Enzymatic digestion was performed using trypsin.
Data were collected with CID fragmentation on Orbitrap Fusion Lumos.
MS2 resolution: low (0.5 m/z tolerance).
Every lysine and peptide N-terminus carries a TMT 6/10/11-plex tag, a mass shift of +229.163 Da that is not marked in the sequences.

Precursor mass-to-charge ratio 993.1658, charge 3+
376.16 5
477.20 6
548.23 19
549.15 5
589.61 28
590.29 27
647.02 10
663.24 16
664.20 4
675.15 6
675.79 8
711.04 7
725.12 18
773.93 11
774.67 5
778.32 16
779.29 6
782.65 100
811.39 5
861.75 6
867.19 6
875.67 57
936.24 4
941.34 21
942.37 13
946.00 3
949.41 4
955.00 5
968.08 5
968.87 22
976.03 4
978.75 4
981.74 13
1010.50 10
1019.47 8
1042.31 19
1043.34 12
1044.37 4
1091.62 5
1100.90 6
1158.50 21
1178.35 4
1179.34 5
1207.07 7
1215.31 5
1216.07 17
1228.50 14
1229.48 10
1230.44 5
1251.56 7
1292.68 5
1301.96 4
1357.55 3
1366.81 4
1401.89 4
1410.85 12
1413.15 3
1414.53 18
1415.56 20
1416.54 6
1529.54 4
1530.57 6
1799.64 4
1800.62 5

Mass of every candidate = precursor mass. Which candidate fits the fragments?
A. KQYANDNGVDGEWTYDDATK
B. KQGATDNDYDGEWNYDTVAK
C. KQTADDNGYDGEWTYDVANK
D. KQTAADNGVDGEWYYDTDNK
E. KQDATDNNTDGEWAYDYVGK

Pick A, KQYANDNGVDGEWTYDDATK. Matched b and y ions stand at 29 for A, 4 for B, 2 for C, 4 for D and 5 for E.

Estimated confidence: 99%
Assigned peaks:
m/z 376.16: y1
m/z 477.20: y2
m/z 548.23: y3
m/z 663.24: y4
m/z 778.32: y5
m/z 941.34: y6
m/z 1042.31: y7
m/z 1228.50: y8
m/z 1357.55: y9
m/z 1414.53: y10
m/z 1529.54: y11
m/z 1799.64: y14
m/z 589.61: b6(2+)
m/z 647.02: b7(2+)
m/z 675.15: b8(2+)
m/z 725.12: b9(2+)
m/z 782.65: b10(2+)
m/z 875.67: b12(2+)
m/z 968.87: b13(2+)
m/z 1100.90: b15(2+)
m/z 1158.50: b16(2+)
m/z 1301.96: b19(2+)
m/z 1091.62: b15-H2O(2+)
m/z 1010.50: b14-NH3(2+) or b14-H2O(2+)
m/z 549.15: y3 iso1
m/z 664.20: y4 iso1
m/z 779.29: y5 iso1
m/z 942.37: y6 iso1
m/z 1043.34: y7 iso1
m/z 1229.48: y8 iso1
m/z 1415.56: y10 iso1
m/z 1800.62: y14 iso1